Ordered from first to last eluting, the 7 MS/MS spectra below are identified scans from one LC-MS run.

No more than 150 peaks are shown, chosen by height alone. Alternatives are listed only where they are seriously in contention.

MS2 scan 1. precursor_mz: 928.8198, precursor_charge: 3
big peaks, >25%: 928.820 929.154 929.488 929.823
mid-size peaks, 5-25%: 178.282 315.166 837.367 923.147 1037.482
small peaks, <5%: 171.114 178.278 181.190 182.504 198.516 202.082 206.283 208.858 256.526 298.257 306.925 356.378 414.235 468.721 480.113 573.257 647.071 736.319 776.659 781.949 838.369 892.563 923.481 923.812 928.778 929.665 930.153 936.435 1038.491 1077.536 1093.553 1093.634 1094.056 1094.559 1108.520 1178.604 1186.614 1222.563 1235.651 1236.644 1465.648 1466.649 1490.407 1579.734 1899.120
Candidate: SNIVGKPVGQLLLNENATVTYC[+71.0371]HSR
Confidence: 90%
Runners-up: none
Precursor neutral mass: 2783.438 Da
Explained peaks: 202.082 -> b2, 315.166 -> b3, 414.235 -> b4, 468.721 -> y7^2, 573.257 -> y4, 736.319 -> y5, 781.949 -> b15^2, 837.367 -> y6, 838.369 -> y6 M+1, 923.147 -> prec-NH3^3, 923.481 -> prec-NH3^3 M+1, 923.812 -> prec-NH3^3 M+2, 928.820 -> prec^3, 929.154 -> prec^3 M+1, 929.488 -> prec^3 M+2, 929.823 -> prec^3 M+3, 936.435 -> y7, 1037.482 -> y8, 1038.491 -> y8 M+1, 1093.553 -> y19^2, 1093.634 -> b11, 1094.056 -> y19^2 M+1, 1094.559 -> y19^2 M+2, 1108.520 -> y9, 1222.563 -> y10, 1235.651 -> y22^2, 1465.648 -> y12, 1466.649 -> y12 M+1

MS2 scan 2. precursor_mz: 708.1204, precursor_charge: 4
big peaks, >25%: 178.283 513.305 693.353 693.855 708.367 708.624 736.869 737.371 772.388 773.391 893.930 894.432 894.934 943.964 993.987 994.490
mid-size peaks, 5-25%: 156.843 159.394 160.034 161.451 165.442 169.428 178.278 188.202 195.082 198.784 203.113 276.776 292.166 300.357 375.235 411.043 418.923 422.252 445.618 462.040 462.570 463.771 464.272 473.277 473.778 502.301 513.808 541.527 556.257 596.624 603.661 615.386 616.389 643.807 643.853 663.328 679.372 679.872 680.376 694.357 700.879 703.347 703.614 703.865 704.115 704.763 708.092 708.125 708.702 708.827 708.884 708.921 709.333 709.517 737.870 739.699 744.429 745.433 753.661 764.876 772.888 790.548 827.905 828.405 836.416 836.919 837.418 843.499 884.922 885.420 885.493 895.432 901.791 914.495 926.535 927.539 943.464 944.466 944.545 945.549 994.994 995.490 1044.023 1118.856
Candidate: KYPLIEVTVDQASPFHC[+71.0371]LNEVSIR
Confidence: 90%
Runners-up: none
Precursor neutral mass: 2828.452 Da
Explained peaks: 292.166 -> b2, 375.235 -> y3, 422.252 -> b7^2, 462.570 -> y11^3, 463.771 -> b8-H2O^2, 464.272 -> b8-H2O^2 M+1, 502.301 -> b4, 513.305 -> b9-H2O^2, 513.808 -> b9-H2O^2 M+1, 615.386 -> b5, 616.389 -> b5 M+1, 643.853 -> b11^2, 679.372 -> b12^2, 679.872 -> b12^2 M+1, 680.376 -> b12^2 M+2, 693.353 -> y11^2, 693.855 -> y11^2 M+1, 694.357 -> y11^2 M+2, 703.614 -> prec-H2O^4, 703.865 -> prec-NH3^4, 704.115 -> prec-NH3^4 M+1, 708.125 -> prec^4, 736.869 -> y12^2, 737.371 -> y12^2 M+1, 737.870 -> y12^2 M+2, 744.429 -> b6, 745.433 -> b6 M+1, 772.388 -> y13^2, 772.888 -> y13^2 M+1, 773.391 -> y13^2 M+2, 827.905 -> y14-NH3^2, 828.405 -> y14-NH3^2 M+1, 836.416 -> y14^2, 836.919 -> y14^2 M+1, 837.418 -> y14^2 M+2, 843.499 -> b7, 884.922 -> y15-H2O^2, 885.420 -> y15-NH3^2, 893.930 -> y15^2, 894.432 -> y15^2 M+1, 894.934 -> y15^2 M+2, 895.432 -> y15^2 M+3, 926.535 -> b8-H2O, 927.539 -> b8-H2O M+1, 943.464 -> y16^2, 943.964 -> y16^2 M+1, 944.466 -> y16^2 M+2, 944.545 -> b8, 945.549 -> b8 M+1, 993.987 -> y17^2, 994.490 -> y17^2 M+1, 994.994 -> y17^2 M+2, 995.490 -> y17^2 M+3

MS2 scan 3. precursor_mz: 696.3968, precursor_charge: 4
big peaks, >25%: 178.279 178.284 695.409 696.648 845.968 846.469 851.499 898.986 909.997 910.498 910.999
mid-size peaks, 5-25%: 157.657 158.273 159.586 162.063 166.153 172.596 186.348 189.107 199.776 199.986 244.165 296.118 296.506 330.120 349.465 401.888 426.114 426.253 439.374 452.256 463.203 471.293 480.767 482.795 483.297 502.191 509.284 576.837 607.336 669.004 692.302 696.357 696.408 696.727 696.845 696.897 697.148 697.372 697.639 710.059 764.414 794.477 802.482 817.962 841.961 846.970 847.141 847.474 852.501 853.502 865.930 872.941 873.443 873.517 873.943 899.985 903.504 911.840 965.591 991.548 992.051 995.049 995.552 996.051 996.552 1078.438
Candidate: KAVIDPAVGLQGYQAREIAFAINIPK
Confidence: 90%
Runners-up: none
Share of listed intensity explained: 44%
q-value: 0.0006
Precursor neutral mass: 2781.558 Da
Explained peaks: 244.165 -> y2, 426.253 -> b9^2, 471.293 -> y4, 482.795 -> b10^2, 483.297 -> b10^2 M+1, 710.059 -> b20^3, 794.477 -> b8, 802.482 -> y7, 845.968 -> y15^2, 846.469 -> y15^2 M+1, 846.970 -> y15^2 M+2, 847.141 -> b24^3, 847.474 -> b24^3 M+1, 851.499 -> b9, 852.501 -> b9 M+1, 853.502 -> b9 M+2, 873.517 -> y8, 898.986 -> b17^2, 909.997 -> y16^2, 910.498 -> y16^2 M+1, 910.999 -> y16^2 M+2, 995.049 -> y18^2, 995.552 -> y18^2 M+1, 996.051 -> y18^2 M+2, 996.552 -> y18^2 M+3

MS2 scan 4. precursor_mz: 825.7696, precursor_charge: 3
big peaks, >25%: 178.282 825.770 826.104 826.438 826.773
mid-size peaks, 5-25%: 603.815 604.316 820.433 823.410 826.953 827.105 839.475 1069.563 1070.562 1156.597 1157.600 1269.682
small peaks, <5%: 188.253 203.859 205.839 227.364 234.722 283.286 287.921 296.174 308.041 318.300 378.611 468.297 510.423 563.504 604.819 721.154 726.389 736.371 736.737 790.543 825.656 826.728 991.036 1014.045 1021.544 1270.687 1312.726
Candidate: SGGLHGVGASVVNALSTELDVTVHR
Confidence: 90%
Runners-up: none
Share of listed intensity explained: 27%
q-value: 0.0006
Precursor neutral mass: 2474.287 Da
Explained peaks: 603.815 -> b14^2, 604.316 -> b14^2 M+1, 604.819 -> b14^2 M+2, 726.389 -> y6, 736.371 -> b9, 823.410 -> b10, 825.770 -> prec^3, 839.475 -> y7, 1021.544 -> b12, 1069.563 -> y9, 1070.562 -> y9 M+1, 1156.597 -> y10, 1157.600 -> y10 M+1, 1269.682 -> y11, 1270.687 -> y11 M+1

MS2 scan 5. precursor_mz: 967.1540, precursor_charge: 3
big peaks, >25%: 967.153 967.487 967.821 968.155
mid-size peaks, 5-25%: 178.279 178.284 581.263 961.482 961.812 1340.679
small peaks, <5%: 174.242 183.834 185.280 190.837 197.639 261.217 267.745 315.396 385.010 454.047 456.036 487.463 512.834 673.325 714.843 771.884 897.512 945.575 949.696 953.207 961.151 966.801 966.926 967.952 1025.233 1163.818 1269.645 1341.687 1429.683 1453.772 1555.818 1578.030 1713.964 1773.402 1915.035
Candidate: ERTEEC[+71.0371]IQTIATIADQELNSHVSLK
Confidence: 90%
Runners-up: none
Precursor neutral mass: 2898.440 Da
Explained peaks: 581.263 -> b9^2, 673.325 -> b11^2, 714.843 -> b12-H2O^2, 771.884 -> b13-NH3^2, 897.512 -> y8, 961.151 -> prec-H2O^3, 961.482 -> prec-NH3^3, 961.812 -> prec-NH3^3 M+1, 967.153 -> prec^3, 967.487 -> prec^3 M+1, 967.821 -> prec^3 M+2, 968.155 -> prec^3 M+3, 1269.645 -> y11, 1340.679 -> y12, 1341.687 -> y12 M+1, 1453.772 -> y13

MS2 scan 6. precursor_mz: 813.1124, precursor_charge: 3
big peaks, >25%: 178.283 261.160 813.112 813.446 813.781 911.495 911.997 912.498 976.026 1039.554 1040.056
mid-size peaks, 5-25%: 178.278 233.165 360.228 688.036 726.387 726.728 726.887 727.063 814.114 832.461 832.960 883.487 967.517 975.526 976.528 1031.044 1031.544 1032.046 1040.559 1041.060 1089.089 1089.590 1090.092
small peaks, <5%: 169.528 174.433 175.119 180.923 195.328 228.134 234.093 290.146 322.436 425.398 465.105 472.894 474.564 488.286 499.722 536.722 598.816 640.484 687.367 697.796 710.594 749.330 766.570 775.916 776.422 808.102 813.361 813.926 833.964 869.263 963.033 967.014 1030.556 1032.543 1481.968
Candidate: LFVQQGTIVITAFISPFREDR
Confidence: 90%
Runners-up: none
Share of listed intensity explained: 76%
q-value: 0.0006
Precursor neutral mass: 2436.315 Da
Explained peaks: 175.119 -> y1, 228.134 -> int. VQ, 233.165 -> a2, 261.160 -> b2, 290.146 -> y2, 360.228 -> b3, 488.286 -> b4, 726.387 -> y12^2, 726.887 -> y12^2 M+1, 775.916 -> y13^2, 776.422 -> y13^2 M+1, 813.112 -> prec^3, 813.446 -> prec^3 M+1, 813.781 -> prec^3 M+2, 814.114 -> prec^3 M+3, 832.461 -> y14^2, 832.960 -> y14^2 M+1, 911.495 -> y16^2, 911.997 -> y16^2 M+1, 912.498 -> y16^2 M+2, 967.014 -> y17-NH3^2, 967.517 -> y17-NH3^2 M+1, 975.526 -> y17^2, 976.026 -> y17^2 M+1, 976.528 -> y17^2 M+2, 1030.556 -> y18-H2O^2, 1031.044 -> y18-NH3^2, 1031.544 -> y18-NH3^2 M+1, 1032.046 -> y18-NH3^2 M+2, 1032.543 -> y18-NH3^2 M+3, 1039.554 -> y18^2, 1040.056 -> y18^2 M+1, 1040.559 -> y18^2 M+2, 1041.060 -> y18^2 M+3, 1089.089 -> y19^2, 1089.590 -> y19^2 M+1, 1090.092 -> y19^2 M+2

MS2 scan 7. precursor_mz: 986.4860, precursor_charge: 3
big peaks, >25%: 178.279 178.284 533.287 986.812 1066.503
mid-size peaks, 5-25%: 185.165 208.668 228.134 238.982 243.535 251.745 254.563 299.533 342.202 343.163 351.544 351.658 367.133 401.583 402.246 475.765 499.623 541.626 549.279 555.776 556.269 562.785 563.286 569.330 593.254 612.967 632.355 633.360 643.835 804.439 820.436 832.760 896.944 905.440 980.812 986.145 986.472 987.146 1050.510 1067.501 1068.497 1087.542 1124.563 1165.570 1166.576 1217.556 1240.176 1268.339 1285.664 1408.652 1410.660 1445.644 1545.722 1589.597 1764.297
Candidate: LVEVQQTSAMLTTFNEVDM[+15.9949]TAVMNLR
Confidence: 90%
Runners-up: none
Share of listed intensity explained: 35%
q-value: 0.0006
Precursor neutral mass: 2956.436 Da
Explained peaks: 185.165 -> a2, 342.202 -> b3, 343.163 -> int. NEV, 402.246 -> y3, 533.287 -> y4, 569.330 -> b5, 632.355 -> y5, 633.360 -> y5 M+1, 804.439 -> y7, 980.812 -> prec-NH3^3, 1066.503 -> y9, 1067.501 -> y9 M+1, 1068.497 -> y9 M+2, 1087.542 -> b10, 1165.570 -> y10, 1166.576 -> y10 M+1, 1408.652 -> y12

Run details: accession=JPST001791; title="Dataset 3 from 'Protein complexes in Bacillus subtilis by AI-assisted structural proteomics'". This one is from Bacillus subtilis subsp. subtilis str. 168. The proteins underwent trypsin digestion. MS used: Orbitrap Fusion Lumos.